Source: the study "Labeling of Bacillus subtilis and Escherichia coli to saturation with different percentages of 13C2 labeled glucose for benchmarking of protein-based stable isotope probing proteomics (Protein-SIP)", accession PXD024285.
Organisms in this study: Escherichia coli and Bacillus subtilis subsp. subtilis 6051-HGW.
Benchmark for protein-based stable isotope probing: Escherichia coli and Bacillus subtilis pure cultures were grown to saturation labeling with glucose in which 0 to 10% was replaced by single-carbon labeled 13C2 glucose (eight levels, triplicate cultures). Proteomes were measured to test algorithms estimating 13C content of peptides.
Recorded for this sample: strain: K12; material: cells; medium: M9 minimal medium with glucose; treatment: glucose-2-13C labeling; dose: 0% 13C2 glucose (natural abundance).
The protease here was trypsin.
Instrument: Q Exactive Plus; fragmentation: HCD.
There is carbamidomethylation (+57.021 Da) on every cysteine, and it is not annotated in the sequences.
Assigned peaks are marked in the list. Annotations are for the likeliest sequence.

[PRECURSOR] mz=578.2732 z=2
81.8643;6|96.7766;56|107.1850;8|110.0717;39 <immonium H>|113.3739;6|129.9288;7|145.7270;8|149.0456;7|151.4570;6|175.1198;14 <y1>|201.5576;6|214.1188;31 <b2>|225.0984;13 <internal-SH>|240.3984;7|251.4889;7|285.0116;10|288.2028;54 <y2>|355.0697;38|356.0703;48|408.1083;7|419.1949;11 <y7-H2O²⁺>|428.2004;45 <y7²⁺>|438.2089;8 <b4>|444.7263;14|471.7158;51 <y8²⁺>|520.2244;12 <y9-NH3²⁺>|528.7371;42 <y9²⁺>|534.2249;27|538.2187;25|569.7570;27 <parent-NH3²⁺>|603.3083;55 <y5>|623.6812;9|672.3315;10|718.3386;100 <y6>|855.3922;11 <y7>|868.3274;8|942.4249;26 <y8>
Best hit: VNSHN[Deamidated]GEELR
Chance of being right: 0.99
Not ruled out: nothing close
Modified residues: deamidation on N5; Monoisotopic mass: 1154.5316 Da; Intensity explained: 62%; Bond coverage: 7 of 9; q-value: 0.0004; Protein: Phosphoribosylformylglycinamidine synthase (purL, Q8XA46); Position in protein: 396-405; Taxon: Escherichia coli; Observed mass: 1154.532 Da